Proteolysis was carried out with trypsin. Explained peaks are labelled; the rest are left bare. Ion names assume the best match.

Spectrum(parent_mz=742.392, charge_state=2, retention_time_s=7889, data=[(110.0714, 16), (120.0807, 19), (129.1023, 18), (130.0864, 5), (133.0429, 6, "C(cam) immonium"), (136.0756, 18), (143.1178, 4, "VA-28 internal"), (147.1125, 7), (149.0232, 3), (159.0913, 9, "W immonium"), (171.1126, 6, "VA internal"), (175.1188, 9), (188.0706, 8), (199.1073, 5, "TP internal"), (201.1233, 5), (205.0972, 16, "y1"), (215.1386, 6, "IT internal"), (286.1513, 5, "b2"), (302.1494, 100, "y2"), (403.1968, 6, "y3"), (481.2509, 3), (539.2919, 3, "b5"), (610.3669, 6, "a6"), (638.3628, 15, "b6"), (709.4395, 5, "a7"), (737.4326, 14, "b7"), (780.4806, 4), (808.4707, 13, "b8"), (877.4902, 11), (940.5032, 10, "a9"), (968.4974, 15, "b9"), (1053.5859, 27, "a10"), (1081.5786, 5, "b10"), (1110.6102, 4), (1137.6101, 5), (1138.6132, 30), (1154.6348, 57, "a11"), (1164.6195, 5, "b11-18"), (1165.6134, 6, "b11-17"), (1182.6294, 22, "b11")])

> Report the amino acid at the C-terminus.
Tryptophan, written W.

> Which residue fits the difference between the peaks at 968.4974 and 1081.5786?
The distance between the peaks is 113.0812, which fits the residue mass of leucine or isoleucine (L/I), 113.0841.

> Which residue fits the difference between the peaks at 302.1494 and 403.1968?
A difference of 101.0474 is observed; it matches threonine (T), residue mass 101.0477.

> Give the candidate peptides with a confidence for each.
1) REPVGVVAC[Carbamidomethyl]ITPW (confidence 99%)